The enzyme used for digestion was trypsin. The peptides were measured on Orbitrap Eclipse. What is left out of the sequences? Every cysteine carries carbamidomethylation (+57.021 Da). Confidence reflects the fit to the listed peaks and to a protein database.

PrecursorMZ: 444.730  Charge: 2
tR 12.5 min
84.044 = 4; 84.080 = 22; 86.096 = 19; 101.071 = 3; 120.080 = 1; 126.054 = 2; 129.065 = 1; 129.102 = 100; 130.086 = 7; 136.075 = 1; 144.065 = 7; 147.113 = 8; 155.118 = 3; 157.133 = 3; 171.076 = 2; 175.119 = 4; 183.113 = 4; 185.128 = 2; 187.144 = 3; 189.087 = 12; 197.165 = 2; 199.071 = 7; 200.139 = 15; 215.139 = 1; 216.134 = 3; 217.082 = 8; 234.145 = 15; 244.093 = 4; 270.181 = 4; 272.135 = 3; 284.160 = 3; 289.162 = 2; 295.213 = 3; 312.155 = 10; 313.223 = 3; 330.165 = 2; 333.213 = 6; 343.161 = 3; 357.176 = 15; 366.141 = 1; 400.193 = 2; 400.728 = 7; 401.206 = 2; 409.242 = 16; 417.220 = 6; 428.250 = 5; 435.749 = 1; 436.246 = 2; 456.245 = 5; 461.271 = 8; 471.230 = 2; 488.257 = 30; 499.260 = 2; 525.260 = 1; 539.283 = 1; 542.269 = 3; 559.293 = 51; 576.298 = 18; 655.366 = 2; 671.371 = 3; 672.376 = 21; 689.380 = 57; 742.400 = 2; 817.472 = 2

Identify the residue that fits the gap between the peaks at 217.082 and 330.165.
The match is leucine or isoleucine (L/I): gap 113.083, residue mass 113.084.

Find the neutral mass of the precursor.
The neutral mass is 887.445 Da, from (m/z − 1.00728) × 2.

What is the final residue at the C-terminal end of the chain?
Arginine [R].

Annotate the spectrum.
175.119 = y1, 289.162 = y2, 417.220 = y3, 488.257 = y4, 559.293 = y5, 672.376 = y6, 217.082 = b2, 330.165 = b3, 401.206 = b4, 272.135 = y2-NH3, 400.193 = y3-NH3, 471.230 = y4-NH3, 542.269 = y5-NH3, 199.071 = b2-H2O, 312.155 = b3-H2O, 189.087 = a2, 84.044 = Imm-Q-NH3, 86.096 = Imm-L/I, 101.071 = Imm-Q

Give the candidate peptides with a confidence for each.
DTLAAQNR
Certainty: 99%
Probable co-eluting peptide: AKLDQVSK, 2+, precursor 444.76. Ions: 147.113 = y1, 200.139 = b2, 234.145 = y2, 313.223 = b3, 333.213 = y3, 428.250 = b4, 461.271 = y4, 576.298 = y5, 689.380 = y6, 817.472 = y7